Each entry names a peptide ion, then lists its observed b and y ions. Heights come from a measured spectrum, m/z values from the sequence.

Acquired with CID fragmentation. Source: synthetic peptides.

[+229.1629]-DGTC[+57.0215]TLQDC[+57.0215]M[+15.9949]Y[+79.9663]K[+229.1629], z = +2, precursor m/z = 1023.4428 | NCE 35
345.197	34	b(1)
376.276	7	y(1)
402.219	3	b(2)
503.266	7	b(3)
619.305	6	y(2)
663.297	8	b(4)
764.345	13	b(5)
766.341	3	y(3)
851.348	2	y(11)++
877.429	20	b(6)
926.371	27	y(4)
1005.487	100	b(7)
1041.398	13	y(5)
1120.514	87	b(8)
1280.545	6	b(9)
1282.541	8	y(7)
1383.589	6	y(8)
1427.580	3	b(10)
1543.619	3	y(9)
1644.667	1	y(10)
1670.610	3	b(11)
1701.688	29	y(11)

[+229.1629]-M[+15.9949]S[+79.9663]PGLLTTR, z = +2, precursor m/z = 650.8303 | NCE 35
276.167	1	y(2)
377.206	8	b(1)
490.298	9	y(4)
544.204	13	b(2)
603.382	7	y(5)
698.278	2	b(4)
757.457	100	y(7)
811.362	7	b(5)
924.446	6	b(6)

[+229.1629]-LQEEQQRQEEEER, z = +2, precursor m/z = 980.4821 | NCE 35
304.162	20	y(2)
343.254	14	b(1)
433.204	16	y(3)
471.313	20	b(2)
562.247	30	y(4)
571.312	6	b(7)++
600.355	40	b(3)
616.287	4	y(9)++
635.341	4	b(8)++
680.808	10	y(10)++
691.289	10	y(5)
699.862	18	b(9)++
729.398	46	b(4)
745.329	4	y(11)++
764.384	28	b(10)++
809.359	10	y(12)++
819.348	18	y(6)
828.905	40	b(11)++
857.457	22	b(5)
893.426	100	b(12)++
985.515	14	b(6)
1103.508	2	y(8)
1141.616	18	b(7)
1231.566	16	y(9)
1269.675	8	b(8)
1360.609	14	y(10)
1398.718	34	b(9)
1527.760	28	b(10)
1656.803	44	b(11)
1785.845	38	b(12)

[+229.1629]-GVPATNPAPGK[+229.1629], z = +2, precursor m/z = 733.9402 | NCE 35
287.192	25	b(1)
376.276	13	y(1)
386.260	58	b(2)
433.297	4	y(2)
483.313	2	b(3)
530.350	100	y(3)
541.314	12	y(9)++
554.350	10	b(4)
590.848	2	y(10)++
601.387	8	y(4)
655.398	14	b(5)
698.440	58	y(5)
769.441	43	b(6)
812.483	14	y(6)
866.493	6	b(7)
913.530	10	y(7)
937.530	43	b(8)
984.568	3	y(8)
1081.620	88	y(9)
1091.605	2	b(10)
1180.689	2	y(10)

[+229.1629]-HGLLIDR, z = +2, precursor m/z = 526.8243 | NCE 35
175.119	39	y(1)
290.146	2	y(2)
325.713	6	b(4)++
367.229	17	b(1)
382.255	1	b(5)++
403.230	4	y(3)
424.251	8	b(2)
439.768	8	b(6)++
516.314	9	y(4)
537.335	20	b(3)
629.398	5	y(5)
650.419	30	b(4)
686.420	45	y(6)
763.503	19	b(5)
878.530	100	b(6)

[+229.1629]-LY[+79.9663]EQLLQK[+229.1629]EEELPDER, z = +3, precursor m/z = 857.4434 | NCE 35
304.162	22	y(2)
343.254	2	b(1)
516.241	4	y(4)
586.284	2	b(2)
629.325	6	y(5)
687.359	3	y(9)++
715.327	3	b(3)
751.388	2	y(10)++
758.368	3	y(6)
777.938	5	b(8)++
807.930	6	y(11)++
842.460	8	b(9)++
843.385	4	b(4)
887.411	4	y(7)
906.981	10	b(10)++
928.502	4	y(13)++
956.469	4	b(5)
971.502	24	b(11)++
993.023	1	y(14)++
1016.453	3	y(8)
1028.044	29	b(12)++
1069.553	4	b(6)
1076.571	3	b(13)++
1114.538	2	y(15)++
1134.084	100	b(14)++
1197.612	4	b(7)
1198.606	11	b(15)++

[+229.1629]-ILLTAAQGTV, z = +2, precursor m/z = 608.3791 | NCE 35
276.155	20	y(3)
343.254	20	b(1)
404.214	60	y(4)
456.338	10	b(2)
475.251	30	y(5)
546.288	20	y(6)
569.422	40	b(3)
647.336	20	y(7)
670.470	30	b(4)
741.507	60	b(5)
760.420	10	y(8)
812.544	100	b(6)
873.504	10	y(9)
940.603	90	b(7)
997.624	30	b(8)

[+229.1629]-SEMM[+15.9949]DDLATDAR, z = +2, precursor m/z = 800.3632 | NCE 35
246.156	59	y(2)
317.202	3	b(1)
361.183	2	y(3)
446.245	15	b(2)
462.231	3	y(4)
533.268	4	y(5)
577.285	7	b(3)
642.266	1	y(11)++
646.352	93	y(6)
724.321	12	b(4)
761.379	54	y(7)
839.348	33	b(5)
876.406	3	y(8)
954.375	52	b(6)
1023.441	2	y(9)
1067.459	7	b(7)
1138.496	7	b(8)
1154.482	9	y(10)
1239.543	3	b(9)
1283.524	4	y(11)
1354.570	100	b(10)
1425.608	7	b(11)

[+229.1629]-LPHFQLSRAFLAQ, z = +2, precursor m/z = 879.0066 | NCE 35
343.254	27	b(1)
483.292	1	b(6)++
549.303	2	y(5)
577.366	6	b(3)
604.859	7	b(8)++
640.377	6	b(9)++
659.357	2	y(11)++
705.404	11	y(6)
707.883	16	y(12)++
713.911	32	b(10)++
724.434	5	b(4)
770.453	46	b(11)++
792.436	18	y(7)
805.972	100	b(12)++
852.493	5	b(5)
905.520	6	y(8)
965.577	5	b(6)
1033.579	11	y(9)
1052.609	3	b(7)
1180.647	17	y(10)
1208.710	2	b(8)
1317.706	4	y(11)
1414.759	96	y(12)
1426.816	2	b(10)
1610.937	2	b(12)

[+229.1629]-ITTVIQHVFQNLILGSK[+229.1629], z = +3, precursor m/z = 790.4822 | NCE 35
343.254	10	b(1)
373.752	1	y(5)++
376.276	49	y(1)
430.294	3	y(6)++
444.302	2	b(2)
463.308	21	y(2)
487.316	4	y(7)++
511.813	36	b(7)++
520.329	67	y(3)
545.350	5	b(3)
551.345	2	y(8)++
561.348	49	b(8)++
624.879	7	y(9)++
633.413	74	y(4)
634.882	23	b(9)++
644.418	16	b(4)
674.414	8	y(10)++
698.911	29	b(10)++
742.943	10	y(11)++
746.497	74	y(5)
755.933	37	b(11)++
757.502	27	b(5)
806.972	3	y(12)++
812.475	100	b(12)++
859.581	12	y(6)
863.514	8	y(13)++
869.017	57	b(13)++
885.561	22	b(6)
913.049	6	y(14)++
925.559	86	b(14)++
954.069	20	b(15)++
963.572	5	y(15)++
973.624	13	y(7)
997.585	13	b(16)++
1014.096	6	y(16)++
1022.620	9	b(7)
1101.683	9	y(8)
1121.688	8	b(8)
1248.751	25	y(9)
1268.756	3	b(9)
1347.820	3	y(10)
1396.815	3	b(10)